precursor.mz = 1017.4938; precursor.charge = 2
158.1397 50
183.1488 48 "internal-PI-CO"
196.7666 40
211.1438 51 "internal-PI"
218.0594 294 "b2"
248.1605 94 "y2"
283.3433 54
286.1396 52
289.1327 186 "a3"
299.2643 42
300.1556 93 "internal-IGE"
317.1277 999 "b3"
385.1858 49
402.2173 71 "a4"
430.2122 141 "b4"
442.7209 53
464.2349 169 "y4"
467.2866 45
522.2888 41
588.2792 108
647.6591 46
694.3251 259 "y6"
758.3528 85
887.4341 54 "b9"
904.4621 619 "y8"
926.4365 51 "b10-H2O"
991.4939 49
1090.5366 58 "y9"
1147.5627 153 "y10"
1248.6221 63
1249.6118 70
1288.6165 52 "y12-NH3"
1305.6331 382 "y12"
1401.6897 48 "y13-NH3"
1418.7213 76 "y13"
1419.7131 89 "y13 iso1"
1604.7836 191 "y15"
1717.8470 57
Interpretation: C(cam)GVIGEIGTGWPITESETK [near certain, 99%]
Precursor mass error: -2.2 ppm | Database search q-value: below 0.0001

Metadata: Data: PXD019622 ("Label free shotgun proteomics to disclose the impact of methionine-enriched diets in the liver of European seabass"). Derived from Dicentrarchus labrax. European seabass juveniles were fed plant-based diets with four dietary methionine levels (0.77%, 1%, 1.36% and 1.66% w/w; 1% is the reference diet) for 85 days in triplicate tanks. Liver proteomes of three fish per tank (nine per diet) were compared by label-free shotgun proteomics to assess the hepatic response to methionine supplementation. Experimental condition: material: liver; time: 85 days of feeding. The protease here was trypsin. What were the spectra measured on? Q Exactive.